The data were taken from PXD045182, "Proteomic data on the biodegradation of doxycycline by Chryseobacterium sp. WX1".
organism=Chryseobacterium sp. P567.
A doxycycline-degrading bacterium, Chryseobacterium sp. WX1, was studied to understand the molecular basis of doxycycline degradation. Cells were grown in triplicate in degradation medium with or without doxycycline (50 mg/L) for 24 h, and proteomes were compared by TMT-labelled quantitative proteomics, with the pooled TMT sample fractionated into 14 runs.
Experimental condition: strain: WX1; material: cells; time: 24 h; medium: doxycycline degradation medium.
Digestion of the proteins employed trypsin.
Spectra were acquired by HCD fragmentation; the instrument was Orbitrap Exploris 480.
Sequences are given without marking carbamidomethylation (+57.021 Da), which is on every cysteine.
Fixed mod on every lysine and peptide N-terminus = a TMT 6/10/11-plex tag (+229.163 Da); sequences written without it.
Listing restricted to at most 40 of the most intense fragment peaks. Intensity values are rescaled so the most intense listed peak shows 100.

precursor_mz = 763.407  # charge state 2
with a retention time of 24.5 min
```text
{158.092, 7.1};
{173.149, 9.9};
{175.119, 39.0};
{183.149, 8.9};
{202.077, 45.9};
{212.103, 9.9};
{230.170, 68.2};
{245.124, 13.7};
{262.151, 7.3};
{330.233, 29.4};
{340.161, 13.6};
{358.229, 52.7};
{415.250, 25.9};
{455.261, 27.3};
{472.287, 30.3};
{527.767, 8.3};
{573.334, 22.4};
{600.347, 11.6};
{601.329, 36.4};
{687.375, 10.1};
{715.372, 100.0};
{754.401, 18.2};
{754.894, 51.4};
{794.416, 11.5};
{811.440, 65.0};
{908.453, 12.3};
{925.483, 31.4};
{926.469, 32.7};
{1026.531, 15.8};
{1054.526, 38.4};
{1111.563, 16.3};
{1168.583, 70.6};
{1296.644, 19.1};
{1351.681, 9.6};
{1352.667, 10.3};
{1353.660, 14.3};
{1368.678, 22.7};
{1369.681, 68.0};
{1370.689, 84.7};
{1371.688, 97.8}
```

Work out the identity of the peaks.
175.119 is y1 +R, 262.151 is y2 +S, 472.287 is y4 +PL, 600.347 is y5 +Q, 811.440 is y7 +PN, 925.483 is y8 +N, 1111.563 is y9 +W, 1168.583 is y10 +G, 358.229 is b1 +Q, 415.250 is b2 +G, 601.329 is b3 +W, 715.372 is b4 +N, 926.469 is b6 +PN, 1054.526 is b7 +Q, 158.092 is y1-NH3, 245.124 is y2-NH3, 455.261 is y4-NH3, 794.416 is b5-H2O, 908.453 is b6-H2O, 330.233 is a1, 573.334 is a3, 687.375 is a4, 1026.531 is a7, 754.401 is prec-H2O²⁺, 754.894 is prec-NH3²⁺, 212.103 is NP internal, 340.161 is PNQ internal, 230.170 is tag ion

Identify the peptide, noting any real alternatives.
QGWNPNQPLSR - very high, 99%

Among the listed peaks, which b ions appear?
b1, b2, b3, b4, b6 and b7.

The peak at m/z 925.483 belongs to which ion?
m/z 925.483 is assigned as y8, that is, the last 8 residues (NPNQPLSR), charge 1+.